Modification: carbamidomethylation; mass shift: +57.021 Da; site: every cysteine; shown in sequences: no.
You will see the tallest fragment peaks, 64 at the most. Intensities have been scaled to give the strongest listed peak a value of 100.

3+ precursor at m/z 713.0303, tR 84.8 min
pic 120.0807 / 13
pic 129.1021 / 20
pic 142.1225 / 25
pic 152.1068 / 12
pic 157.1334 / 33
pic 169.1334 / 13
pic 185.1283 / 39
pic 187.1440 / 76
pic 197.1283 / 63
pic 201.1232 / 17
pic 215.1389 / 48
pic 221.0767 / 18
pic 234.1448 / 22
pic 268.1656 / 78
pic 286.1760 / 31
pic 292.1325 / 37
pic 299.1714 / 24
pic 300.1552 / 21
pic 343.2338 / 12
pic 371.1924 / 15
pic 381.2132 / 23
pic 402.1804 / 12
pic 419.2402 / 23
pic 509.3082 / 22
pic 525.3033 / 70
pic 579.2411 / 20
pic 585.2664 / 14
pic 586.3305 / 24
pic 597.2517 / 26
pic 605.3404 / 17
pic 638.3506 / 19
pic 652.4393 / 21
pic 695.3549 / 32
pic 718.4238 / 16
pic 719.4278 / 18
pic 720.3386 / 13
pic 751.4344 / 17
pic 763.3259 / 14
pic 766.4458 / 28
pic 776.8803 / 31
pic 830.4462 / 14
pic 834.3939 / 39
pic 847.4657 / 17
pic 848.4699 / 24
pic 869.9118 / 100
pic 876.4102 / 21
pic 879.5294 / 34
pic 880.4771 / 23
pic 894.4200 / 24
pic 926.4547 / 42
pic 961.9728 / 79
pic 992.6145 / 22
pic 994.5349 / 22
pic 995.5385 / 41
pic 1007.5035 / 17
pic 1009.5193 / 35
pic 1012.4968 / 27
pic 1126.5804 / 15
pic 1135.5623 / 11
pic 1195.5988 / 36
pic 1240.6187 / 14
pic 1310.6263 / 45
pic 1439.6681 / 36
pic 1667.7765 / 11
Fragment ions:
m/z 869.9118: y14^2+
m/z 961.9728: y16^2+
m/z 268.1656: b3-H2O
m/z 187.1440: a2
m/z 197.1283: b2-H2O
m/z 215.1389: b2
m/z 1310.6263: y10
m/z 926.4547: y15^2+
m/z 185.1283: int(AL)
m/z 834.3939: y13^2+
m/z 1195.5988: y9
m/z 1439.6681: y11
m/z 1009.5193: y8
m/z 157.1334: int(AL-CO)
m/z 286.1760: b3
m/z 776.8803: y12^2+
m/z 1012.4968: y17^2+
m/z 880.4771: y7
m/z 381.2132: y3
m/z 509.3082: y4
m/z 234.1448: y2
m/z 300.1552: int(LAD)
m/z 129.1021: y1-H2O
m/z 638.3506: y5
m/z 751.4344: y6
m/z 371.1924: int(ALAD)
m/z 720.3386: y11^2+
m/z 120.0807: imm F
m/z 1667.7765: y13
Sequences that fit:
#1 LTALADLEDWEELEKFSK, high
Calculated mass: 2136.0627 Da; Matched intensity: 58%; Backbone bonds with an ion: 16 of 17; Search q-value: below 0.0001; Protein match: Vacuolar protein sorting-associated protein 16 homolog (VPS16, Q9H269); Protein positions: 731-748; Organism: Homo sapiens; Neutral mass: 2136.069 Da

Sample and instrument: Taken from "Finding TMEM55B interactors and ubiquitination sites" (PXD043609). Sample source (organism): Homo sapiens. The proteins were cleaved with trypsin. Fragmentation by HCD; spectra measured on Orbitrap Fusion Lumos.